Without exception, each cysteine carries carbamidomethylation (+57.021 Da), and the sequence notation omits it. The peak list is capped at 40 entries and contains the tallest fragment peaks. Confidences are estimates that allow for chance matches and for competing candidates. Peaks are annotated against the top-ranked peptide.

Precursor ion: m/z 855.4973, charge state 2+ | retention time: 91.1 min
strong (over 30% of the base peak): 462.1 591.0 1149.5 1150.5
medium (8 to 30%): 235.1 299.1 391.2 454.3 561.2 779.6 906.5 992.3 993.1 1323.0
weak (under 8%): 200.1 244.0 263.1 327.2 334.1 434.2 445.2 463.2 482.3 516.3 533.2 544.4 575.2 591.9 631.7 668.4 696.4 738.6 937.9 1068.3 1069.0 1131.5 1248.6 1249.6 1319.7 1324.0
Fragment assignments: 244.0 y2 +PK | 454.3 y4 +PL | 668.4 y6 +TL | 1149.5 y11 | 575.2 y11++ | 1248.6 y12 +V | 1319.7 y13 +A | 263.1 b2 +YV | 391.2 b3 +Q | 462.1 b4 +A | 561.2 b5 +V | 1131.5 y11-H2O | 445.2 b4-NH3 | 544.4 b5-NH3 | 235.1 a2 | 434.2 a4 | 533.2 a5 | 463.2 b4 isotope | 1150.5 y11 isotope | 1249.6 y12 isotope
Leading candidate: YVQAVPGVLDTLPLPK
How sure: high
Other contenders: nothing close
Modified residues: none; Calculated monoisotopic mass: 1708.9764 Da; Explained intensity: 63%; Backbone bonds with an ion: 7 of 15; Species: Filifactor alocis; Residues whose order the peaks leave open: Y1-V2, P6-D10, T11-L12, P13-L14, P15-K16

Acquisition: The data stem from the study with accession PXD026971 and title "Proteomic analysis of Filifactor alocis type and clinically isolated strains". The sample was obtained from Filifactor alocis. The study compares the whole proteomes of a Filifactor alocis reference strain and nine clinical oral isolates by label-free quantification, in triplicate cultures per strain. Strains carrying the RTX toxin gene ftxA are compared with strains lacking it. The protease used was trypsin. Instrument used: Orbitrap Fusion. Fragmentation used: HCD. Fragment tolerance: 0.5 m/z.